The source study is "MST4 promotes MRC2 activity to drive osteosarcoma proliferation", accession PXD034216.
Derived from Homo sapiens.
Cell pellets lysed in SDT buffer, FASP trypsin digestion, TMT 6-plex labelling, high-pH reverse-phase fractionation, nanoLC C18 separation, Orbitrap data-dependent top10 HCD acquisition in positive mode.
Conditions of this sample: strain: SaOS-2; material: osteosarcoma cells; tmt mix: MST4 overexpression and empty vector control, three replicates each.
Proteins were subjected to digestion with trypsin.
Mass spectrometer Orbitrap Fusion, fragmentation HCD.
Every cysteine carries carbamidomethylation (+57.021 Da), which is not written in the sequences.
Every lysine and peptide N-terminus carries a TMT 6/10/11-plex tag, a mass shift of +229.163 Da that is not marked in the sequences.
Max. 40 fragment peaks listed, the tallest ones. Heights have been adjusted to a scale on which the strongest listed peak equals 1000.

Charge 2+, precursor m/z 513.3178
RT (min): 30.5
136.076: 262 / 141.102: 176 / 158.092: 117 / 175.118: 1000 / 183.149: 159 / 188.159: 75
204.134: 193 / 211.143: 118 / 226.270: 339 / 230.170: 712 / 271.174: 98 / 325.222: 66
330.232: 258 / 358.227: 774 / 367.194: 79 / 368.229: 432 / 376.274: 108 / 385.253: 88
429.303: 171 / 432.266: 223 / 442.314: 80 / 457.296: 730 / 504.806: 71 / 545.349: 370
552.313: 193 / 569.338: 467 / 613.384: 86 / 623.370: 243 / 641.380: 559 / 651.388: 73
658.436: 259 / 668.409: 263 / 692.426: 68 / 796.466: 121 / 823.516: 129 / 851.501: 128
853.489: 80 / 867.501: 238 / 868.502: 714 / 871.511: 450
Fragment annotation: 175.118 -> y1 +R; 385.253 -> y3 +PL; 569.338 -> y5 +PS; 668.409 -> y6 +V; 358.227 -> b1 +Q; 457.296 -> b2 +V; 641.380 -> b4 +PS; 158.092 -> y1-NH3; 271.174 -> y2-NH3; 368.229 -> y3-NH3; 552.313 -> y5-NH3; 623.370 -> b4-H2O; 330.232 -> a1; 429.303 -> a2; 613.384 -> a4; 504.806 -> prec-NH3^2; 183.149 -> PL-CO internal; 211.143 -> PL internal; 230.170 -> cleaved tag
Matches:
#1 QVPSPLR: probable, 90%
Modified residues: only the fixed ones
Elemental formula: C43[13C]4H81N12[15N]O12
Calculated mass: 1024.6232 Da
Explained intensity: 61%
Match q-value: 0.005